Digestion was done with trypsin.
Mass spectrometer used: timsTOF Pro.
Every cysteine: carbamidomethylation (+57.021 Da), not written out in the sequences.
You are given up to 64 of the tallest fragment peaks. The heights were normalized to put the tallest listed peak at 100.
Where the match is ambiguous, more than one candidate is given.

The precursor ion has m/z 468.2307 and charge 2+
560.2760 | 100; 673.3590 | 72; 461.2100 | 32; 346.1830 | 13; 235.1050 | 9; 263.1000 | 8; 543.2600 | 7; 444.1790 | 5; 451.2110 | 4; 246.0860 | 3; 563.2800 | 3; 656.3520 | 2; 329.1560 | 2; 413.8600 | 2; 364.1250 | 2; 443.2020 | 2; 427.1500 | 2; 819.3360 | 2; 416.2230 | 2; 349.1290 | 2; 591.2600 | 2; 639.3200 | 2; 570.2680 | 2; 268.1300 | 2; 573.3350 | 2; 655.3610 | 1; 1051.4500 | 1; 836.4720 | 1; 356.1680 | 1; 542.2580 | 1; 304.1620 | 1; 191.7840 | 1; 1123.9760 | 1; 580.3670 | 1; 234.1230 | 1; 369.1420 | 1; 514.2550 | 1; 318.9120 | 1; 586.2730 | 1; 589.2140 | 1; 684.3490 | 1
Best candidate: DFIVDGNR (99%)
Molecular formula: C40H62N12O14
Share of listed intensity explained: 84%
Observed mass: 934.447 Da
Cleavage: one end was not made by the enzyme
Order taken from the database: D1-F2, G6-R8
Explained peaks: y3 +GNR at 346.1830, y4 +D at 461.2100, y5 +V at 560.2760, y6 +I at 673.3590, b2 +DF at 263.1000, y3-NH3 at 329.1560, y4-H2O at 443.2020, y4-NH3 at 444.1790, y5-H2O at 542.2580, y5-NH3 at 543.2600, y6-H2O at 655.3610, a2 at 235.1050